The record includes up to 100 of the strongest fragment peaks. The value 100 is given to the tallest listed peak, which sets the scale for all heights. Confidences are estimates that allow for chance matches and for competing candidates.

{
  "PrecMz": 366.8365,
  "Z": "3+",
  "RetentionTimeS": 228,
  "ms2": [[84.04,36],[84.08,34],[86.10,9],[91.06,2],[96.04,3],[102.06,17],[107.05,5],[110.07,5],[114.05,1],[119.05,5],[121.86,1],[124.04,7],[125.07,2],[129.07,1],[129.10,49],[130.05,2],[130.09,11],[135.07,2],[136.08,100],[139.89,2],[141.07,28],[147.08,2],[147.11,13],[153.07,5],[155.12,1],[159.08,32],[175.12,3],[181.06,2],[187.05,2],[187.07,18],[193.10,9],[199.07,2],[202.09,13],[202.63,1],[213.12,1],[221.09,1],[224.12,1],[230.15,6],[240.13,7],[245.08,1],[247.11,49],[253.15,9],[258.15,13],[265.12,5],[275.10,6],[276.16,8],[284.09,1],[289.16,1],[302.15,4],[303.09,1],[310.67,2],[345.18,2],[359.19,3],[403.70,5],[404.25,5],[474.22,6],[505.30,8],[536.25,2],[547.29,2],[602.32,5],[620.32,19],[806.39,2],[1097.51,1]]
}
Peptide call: EYGEDTKEK - 0.99
Formula: C46H71N11O20 | Calculated mass: 1097.4877 Da | Precursor mass error: -0.0 ppm | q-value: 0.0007 | Precursor neutral mass: 1097.488 Da | Residues whose order the peaks leave open: E1-Y2, G3-E4
Matched peaks:
imm(E-H2O)	84.04
imm(K-NH3)	84.08
a1	102.06
y1-H2O	129.10
y1-NH3	130.09
imm(Y)	136.08
y1	147.11
y3^2	202.63
y4^2	253.15
y2-H2O	258.15
a2	265.12
b2-H2O	275.10
y2	276.16
y5-NH3^2	302.15
y5^2	310.67
internal DTK	345.18
internal TKE	359.19
y7^2	403.70
y3	404.25
internal EDTK	474.22
y4	505.30
y5-H2O	602.32
y5	620.32
y7	806.39

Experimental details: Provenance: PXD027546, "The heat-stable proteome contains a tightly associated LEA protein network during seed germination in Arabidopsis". The sample was taken from Arabidopsis thaliana. Recorded for this sample: strain: Col-0; genotype: wild type; extract: heat-stable protein fraction. Protease used: trypsin. Spectra were recorded on Q Exactive HF using HCD fragmentation.